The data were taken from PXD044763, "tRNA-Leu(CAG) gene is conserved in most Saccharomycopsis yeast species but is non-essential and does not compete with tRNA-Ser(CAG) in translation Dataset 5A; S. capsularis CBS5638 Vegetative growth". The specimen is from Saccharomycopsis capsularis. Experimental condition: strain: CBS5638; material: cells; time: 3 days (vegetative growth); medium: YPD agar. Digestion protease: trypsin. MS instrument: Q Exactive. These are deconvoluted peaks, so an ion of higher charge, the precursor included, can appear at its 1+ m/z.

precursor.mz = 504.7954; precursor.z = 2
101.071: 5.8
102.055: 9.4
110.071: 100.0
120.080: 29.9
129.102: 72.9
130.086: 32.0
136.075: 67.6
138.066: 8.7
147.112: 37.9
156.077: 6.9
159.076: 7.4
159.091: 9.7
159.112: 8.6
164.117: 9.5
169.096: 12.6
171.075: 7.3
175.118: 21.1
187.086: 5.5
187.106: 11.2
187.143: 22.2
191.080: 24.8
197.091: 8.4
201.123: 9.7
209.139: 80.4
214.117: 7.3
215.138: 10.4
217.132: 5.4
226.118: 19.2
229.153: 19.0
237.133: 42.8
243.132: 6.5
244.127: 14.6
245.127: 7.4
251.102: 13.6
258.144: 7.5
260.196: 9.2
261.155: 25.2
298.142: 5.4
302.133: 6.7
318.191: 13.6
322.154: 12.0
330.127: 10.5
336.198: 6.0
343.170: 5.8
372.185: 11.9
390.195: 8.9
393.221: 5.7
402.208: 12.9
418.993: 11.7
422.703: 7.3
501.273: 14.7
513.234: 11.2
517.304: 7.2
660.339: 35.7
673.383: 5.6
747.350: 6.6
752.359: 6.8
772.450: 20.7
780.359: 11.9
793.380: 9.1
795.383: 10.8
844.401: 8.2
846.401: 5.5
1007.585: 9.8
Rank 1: HVVGLIENK
P(correct): 99%
Mods: none
Precursor mass error: -0.1 ppm
Share of listed intensity explained: 45%
Bonds covered: 6 of 8
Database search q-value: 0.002
Protein: 60S ribosomal protein L8 (DASC09_023730, A0AAV5QJU0)
Location: 139-147
Peptide ends: one end was not made by the enzyme
Residues whose order the peaks leave open: H1-V2
Ions assigned: 102.055: immonium E, 110.071: immonium H, 129.102: y1-H2O, 130.086: y1-NH3, 147.112: y1, 209.139: a2, 237.133: b2, 244.127: y2-NH3, 261.155: y2, 318.191: b3-H2O, 336.198: b3, 372.185: y3-H2O, 390.195: y3, 393.221: b4, 673.383: y6, 772.450: y7